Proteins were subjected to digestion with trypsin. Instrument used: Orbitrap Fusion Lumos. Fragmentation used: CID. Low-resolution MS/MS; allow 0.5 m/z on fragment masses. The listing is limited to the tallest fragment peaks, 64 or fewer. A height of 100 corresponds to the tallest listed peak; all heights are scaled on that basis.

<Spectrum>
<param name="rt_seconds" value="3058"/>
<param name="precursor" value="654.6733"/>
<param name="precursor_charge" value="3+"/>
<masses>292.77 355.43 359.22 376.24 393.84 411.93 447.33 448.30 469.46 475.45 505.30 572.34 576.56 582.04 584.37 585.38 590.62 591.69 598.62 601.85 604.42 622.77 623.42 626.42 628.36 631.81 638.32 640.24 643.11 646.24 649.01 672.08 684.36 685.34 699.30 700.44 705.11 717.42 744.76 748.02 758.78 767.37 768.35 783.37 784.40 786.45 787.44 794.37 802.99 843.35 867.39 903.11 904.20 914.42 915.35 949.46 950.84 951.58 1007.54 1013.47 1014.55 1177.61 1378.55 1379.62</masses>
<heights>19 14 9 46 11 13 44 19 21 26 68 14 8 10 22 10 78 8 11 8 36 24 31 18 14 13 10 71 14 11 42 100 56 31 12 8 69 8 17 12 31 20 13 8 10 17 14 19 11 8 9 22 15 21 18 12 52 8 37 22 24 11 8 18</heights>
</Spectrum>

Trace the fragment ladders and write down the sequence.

The precursor appears at m/z 654.6733 with charge 3+; its neutral mass is 1960.998 Da.

y-ion series, C-terminus onward, starting at 19.018 (water plus a proton):
y1 376.24: +357.22 = K(+229.16)
y2 447.33: +71.09 = A
y3 584.37: +137.04 = H
y4 699.30: +114.93 = D
y5 786.45: +87.15 = S
y6 949.46: +163.01 = Y
Step from the last y ion to MH+: 1012.55 = a stretch that the mass alone does not identify

b series, N-terminal residue first, counted from a proton (1.007):
b ion 638.32: +637.31 = a stretch that the mass alone does not identify
b ion 767.37: +129.05 = E
b ion 914.42: +147.05 = F
b ion 1013.47: +99.05 = V
b ion 1378.55: +365.08 = a stretch that the mass alone does not identify
Whole peptide (MH+, less water) minus the last b ion: 565.44 = a stretch that the mass alone does not identify

Partial sequence: (637.31 Da)EFVYSDHAK(tmt).

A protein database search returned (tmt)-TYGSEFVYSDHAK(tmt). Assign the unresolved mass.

637.31 Da is (tmt)-TYGS, whose residues add up to 637.327.
Peptide mass: 1960.994 Da (calculated).

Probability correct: 99%
Peak assignments: 292.77 y3++, 359.22 y1-NH3+, 376.24 y1+, 447.33 y2+, 475.45 y6++, 584.37 y3+, 585.38 y3+ 13C, 598.62 y8++, 623.42 b9-H2O++, 638.32 b4+, 649.01 p-H2O+++, 699.30 y4+, 758.78 b11++, 767.37 b5+, 786.45 y5+, 914.42 b6+, 949.46 y6+, 1013.47 b7+, 1177.61 y8-H2O+, 1378.55 b10+